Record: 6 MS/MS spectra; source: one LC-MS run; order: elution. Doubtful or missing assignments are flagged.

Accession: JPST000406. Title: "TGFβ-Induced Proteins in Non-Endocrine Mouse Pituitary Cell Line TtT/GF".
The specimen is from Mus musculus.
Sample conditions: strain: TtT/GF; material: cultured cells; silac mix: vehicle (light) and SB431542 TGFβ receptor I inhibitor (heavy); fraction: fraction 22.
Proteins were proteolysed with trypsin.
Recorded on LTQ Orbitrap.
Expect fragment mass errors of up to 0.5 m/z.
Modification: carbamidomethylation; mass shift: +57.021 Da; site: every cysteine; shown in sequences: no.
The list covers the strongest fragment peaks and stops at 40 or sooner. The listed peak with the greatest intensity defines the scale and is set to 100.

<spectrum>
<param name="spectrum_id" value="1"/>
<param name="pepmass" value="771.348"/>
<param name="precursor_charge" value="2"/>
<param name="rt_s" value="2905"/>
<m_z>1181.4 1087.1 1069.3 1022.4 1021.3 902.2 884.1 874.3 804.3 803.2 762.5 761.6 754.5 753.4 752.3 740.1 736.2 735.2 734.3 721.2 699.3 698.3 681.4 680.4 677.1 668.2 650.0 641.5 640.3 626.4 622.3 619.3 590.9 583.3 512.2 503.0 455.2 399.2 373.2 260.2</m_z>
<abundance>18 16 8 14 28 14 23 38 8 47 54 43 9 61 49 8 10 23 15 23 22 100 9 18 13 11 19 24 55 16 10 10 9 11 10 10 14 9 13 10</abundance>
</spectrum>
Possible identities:
- GMATCFAYGQTGSGK[+6.0201]	0.99
Modified residues: a heavy SILAC label on K15
Molecular formula: C58[13C]6H98N18O22S2
Order not shown by the fragments: G1-M2, A3-T4, T11-K15
Peak labels:
* 455.2 = y5
* 503.0 = b5-H2O
* 583.3 = y6
* 640.3 = y7
* 650.0 = b6-H2O
* 668.2 = b6 or y13-H2O++
* 677.1 = y13++
* 721.2 = b7-H2O
* 762.5 = parent-H2O++
* 803.2 = y8
* 804.3 = y8 iso1
* 874.3 = y9
* 902.2 = b8
* 1021.3 = y10
* 1022.4 = y10 iso1
* 1069.3 = b10-H2O
* 1181.4 = y11

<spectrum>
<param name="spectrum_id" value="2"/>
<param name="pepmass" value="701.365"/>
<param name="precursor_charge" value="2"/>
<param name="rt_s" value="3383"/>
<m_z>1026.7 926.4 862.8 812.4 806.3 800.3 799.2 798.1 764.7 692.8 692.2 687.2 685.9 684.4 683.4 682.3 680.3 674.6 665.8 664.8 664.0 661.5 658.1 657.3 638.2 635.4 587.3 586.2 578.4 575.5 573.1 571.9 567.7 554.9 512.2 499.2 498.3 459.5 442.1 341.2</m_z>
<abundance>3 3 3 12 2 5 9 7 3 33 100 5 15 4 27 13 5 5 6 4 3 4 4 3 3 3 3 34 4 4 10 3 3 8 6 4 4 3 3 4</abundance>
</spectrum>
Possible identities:
- QSCTILISTMNK[+6.0201]	0.65
Peak labels:
* 499.2 = y4
* 573.1 = b5-NH3
* 586.2 = y5
* 587.3 = y5 iso1
* 682.3 = y6-NH3
* 692.2 = parent-H2O++
* 799.2 = b7-NH3
* 800.3 = b7-NH3 iso1
* 812.4 = y7
* 1026.7 = y9

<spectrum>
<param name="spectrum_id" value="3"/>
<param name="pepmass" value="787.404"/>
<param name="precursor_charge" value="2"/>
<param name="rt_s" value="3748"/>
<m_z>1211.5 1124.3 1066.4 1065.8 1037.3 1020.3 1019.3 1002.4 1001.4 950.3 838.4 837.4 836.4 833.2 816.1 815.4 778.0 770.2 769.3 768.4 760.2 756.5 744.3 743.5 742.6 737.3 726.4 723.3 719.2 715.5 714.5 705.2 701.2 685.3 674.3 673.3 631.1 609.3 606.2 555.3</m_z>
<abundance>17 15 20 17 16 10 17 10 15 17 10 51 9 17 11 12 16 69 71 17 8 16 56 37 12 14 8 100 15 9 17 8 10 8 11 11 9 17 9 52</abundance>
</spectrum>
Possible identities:
- GFGTSSSLNPAPSAFK[+6.0201]	0.99
Modified residues: a heavy SILAC label on K16
Molecular formula: C64[13C]6H106N18O23
Protein match: Nuclear pore complex protein Nup153 (Nup153, E9Q3G8)
Order not shown by the fragments: G1-F2, G3-T4, P10-A11, P12-K16
Peak labels:
* 555.3 = y5
* 606.2 = b7-H2O or y12++
* 609.3 = y6-NH3
* 685.3 = y14++
* 705.2 = y7-H2O
* 719.2 = b8-H2O
* 723.3 = y7
* 737.3 = b8
* 833.2 = b9-H2O
* 837.4 = y8
* 838.4 = y8 iso1
* 950.3 = y9
* 1001.4 = b11-H2O
* 1002.4 = b11-H2O iso1
* 1019.3 = b11
* 1020.3 = b11 iso1
* 1037.3 = y10
* 1124.3 = y11
* 1211.5 = y12

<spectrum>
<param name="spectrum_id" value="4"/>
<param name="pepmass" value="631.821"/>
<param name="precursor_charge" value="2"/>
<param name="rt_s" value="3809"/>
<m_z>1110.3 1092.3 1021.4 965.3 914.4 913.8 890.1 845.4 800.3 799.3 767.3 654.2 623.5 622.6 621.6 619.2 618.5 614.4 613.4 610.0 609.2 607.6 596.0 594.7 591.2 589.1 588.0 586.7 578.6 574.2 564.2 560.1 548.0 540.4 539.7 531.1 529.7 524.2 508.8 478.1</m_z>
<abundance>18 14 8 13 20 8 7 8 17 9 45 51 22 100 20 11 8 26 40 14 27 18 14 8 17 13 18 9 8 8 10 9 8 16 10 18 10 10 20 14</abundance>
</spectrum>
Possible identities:
- FGGSFLNCVQK[+6.0201]	0.99
Modified residues: a heavy SILAC label on K11
Molecular formula: C50[13C]6H85N15O16S
Protein match: Queuosine 5'-phosphate N-glycosylase/hydrolase (QNG1, G3X8U3)
Order not shown by the fragments: F1-G2, G3-S4, N7-Q10
Peak labels:
* 478.1 = b5-H2O
* 529.7 = y9++
* 591.2 = b6-H2O
* 609.2 = b6
* 622.6 = parent-H2O++
* 654.2 = y5
* 767.3 = y6
* 914.4 = y7
* 965.3 = b9-NH3
* 1110.3 = b10

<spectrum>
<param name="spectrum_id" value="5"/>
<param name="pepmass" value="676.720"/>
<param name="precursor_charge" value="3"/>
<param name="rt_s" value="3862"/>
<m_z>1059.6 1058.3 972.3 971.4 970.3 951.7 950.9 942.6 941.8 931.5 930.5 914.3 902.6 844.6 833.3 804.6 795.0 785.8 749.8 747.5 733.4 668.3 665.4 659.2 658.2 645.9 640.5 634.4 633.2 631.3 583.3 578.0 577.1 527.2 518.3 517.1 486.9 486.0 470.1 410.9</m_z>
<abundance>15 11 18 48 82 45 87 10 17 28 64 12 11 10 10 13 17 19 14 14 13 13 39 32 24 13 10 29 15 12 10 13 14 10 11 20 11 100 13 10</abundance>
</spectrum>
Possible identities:
- KPVDTYLLKPSGPDGLLSK	0.30
Peak labels:
* 486.0 = y10++
* 517.1 = y5
* 747.5 = b14-H2O++
* 795.0 = y15++
* 930.5 = b8
* 931.5 = b8 iso1
* 950.9 = y18++
* 970.3 = y10
* 971.4 = y10 iso1
* 1058.3 = b9

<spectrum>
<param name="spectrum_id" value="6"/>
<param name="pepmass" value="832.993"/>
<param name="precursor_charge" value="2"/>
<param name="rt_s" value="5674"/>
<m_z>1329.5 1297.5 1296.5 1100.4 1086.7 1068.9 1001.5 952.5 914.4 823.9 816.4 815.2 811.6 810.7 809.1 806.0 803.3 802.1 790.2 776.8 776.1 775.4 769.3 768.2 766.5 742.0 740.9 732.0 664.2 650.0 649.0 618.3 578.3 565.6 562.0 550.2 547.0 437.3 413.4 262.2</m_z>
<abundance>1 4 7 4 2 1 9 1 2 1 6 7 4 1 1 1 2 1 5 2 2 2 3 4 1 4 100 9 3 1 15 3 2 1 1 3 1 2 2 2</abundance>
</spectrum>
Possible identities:
- IAPSPVVSSGPFLFIK[+6.0201]	0.90
Modified residues: a heavy SILAC label on K16
Molecular formula: C75[13C]6H127N17O20
Protein match: Neuropilin-1 (Nrp1, P97333)
Order not shown by the fragments: I1-A2, P3-S4, P5-V6, S8-K16
Peak labels:
* 649.0 = y12++
* 664.2 = b7
* 732.0 = y14-H2O++
* 740.9 = y14++
* 1001.5 = y9
* 1100.4 = y10
* 1296.5 = y12
* 1297.5 = y12 iso1